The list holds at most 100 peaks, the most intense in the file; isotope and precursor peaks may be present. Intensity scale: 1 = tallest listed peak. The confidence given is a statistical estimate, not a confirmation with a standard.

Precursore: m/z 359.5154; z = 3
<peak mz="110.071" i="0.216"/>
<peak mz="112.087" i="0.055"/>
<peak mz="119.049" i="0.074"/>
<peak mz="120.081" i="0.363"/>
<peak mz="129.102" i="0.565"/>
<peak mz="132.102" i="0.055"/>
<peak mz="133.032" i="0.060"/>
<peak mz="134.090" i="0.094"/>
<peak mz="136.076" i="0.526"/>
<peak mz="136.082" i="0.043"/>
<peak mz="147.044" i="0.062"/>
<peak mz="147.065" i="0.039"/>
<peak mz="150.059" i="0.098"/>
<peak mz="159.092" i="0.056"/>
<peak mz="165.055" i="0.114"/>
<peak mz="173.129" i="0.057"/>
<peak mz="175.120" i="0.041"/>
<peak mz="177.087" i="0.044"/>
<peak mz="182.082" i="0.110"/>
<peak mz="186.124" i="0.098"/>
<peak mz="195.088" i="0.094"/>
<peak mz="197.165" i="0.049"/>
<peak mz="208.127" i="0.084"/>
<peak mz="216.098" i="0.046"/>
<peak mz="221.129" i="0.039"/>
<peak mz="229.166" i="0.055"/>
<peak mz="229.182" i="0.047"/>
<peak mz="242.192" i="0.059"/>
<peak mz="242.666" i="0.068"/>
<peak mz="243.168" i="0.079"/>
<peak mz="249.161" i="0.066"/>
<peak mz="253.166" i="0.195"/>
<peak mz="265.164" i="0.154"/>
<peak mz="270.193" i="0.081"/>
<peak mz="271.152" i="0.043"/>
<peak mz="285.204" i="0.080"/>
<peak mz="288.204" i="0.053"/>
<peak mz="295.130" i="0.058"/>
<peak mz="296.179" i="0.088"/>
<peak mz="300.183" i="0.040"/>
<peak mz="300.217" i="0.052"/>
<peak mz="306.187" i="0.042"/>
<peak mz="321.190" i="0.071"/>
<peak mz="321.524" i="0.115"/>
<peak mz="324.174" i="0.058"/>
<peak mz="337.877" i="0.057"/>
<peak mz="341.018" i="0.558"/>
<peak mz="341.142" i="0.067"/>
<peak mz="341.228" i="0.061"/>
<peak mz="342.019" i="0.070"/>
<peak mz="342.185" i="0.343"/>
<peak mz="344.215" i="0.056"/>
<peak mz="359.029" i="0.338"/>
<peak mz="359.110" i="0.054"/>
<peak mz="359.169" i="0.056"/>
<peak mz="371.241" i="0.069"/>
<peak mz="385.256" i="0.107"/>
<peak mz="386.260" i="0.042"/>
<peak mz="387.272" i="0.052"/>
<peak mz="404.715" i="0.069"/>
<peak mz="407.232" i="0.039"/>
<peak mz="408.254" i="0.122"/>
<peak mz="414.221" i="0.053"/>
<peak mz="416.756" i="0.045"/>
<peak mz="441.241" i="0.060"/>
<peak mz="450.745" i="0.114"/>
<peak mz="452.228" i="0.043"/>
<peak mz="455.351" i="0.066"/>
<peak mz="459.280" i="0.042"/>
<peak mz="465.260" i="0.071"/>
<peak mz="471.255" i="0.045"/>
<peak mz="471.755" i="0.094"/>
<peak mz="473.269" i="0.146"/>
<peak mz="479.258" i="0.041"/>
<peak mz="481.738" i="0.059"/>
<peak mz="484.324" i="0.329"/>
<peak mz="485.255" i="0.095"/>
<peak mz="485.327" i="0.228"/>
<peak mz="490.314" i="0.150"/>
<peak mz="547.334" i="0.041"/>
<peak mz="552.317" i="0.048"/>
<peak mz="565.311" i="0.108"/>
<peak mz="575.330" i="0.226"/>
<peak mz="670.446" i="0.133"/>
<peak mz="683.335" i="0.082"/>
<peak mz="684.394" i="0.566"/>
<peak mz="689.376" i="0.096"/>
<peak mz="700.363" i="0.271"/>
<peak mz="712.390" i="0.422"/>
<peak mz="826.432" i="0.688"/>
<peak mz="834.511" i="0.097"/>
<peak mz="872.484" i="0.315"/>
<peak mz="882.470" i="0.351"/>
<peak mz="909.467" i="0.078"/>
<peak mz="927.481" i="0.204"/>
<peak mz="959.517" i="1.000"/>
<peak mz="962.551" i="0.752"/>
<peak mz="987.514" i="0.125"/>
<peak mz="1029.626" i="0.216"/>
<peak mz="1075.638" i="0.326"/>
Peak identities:
| m/z | ion |
|---|---|
| 110.071 | imm. H |
| 112.087 | imm. R-NH3 |
| 120.081 | imm. F |
| 150.059 | y(1) |
| 186.124 | b(3)²⁺ |
| 253.166 | b(2)-NH3 |
| 270.193 | b(2) |
| 371.241 | b(3) |
| 404.715 | b(7)-H2O²⁺ |
| 547.334 | a(5) |
| 575.330 | b(5) |
| 684.394 | a(6) |
| 712.390 | b(6) |
| 826.432 | b(7) |
| 909.467 | b(8)-H2O |
| 927.481 | b(8) |
Putative peptide: LRTFGHNTM
Assignment confidence: firm
Theoretical neutral mass: 1075.5233 Da | Error: +1.0 ppm | Cleavages seen: 6 of 8 | Protein match: Solute carrier family 12 member 2 (SLC12A2, P55011) | Residues: 210-218 | Protein's organism: Homo sapiens

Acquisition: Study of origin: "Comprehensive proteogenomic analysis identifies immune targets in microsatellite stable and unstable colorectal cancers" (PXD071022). Organism(s): Homo sapiens. The sample: material: primary tumor tissue (colon); clinical group: colorectal adenocarcinoma; extract: HLA class I peptides (W6/32 immunoprecipitation). Digestion: none; peptides measured without protease treatment. The mass spectrometer was Orbitrap Ascend.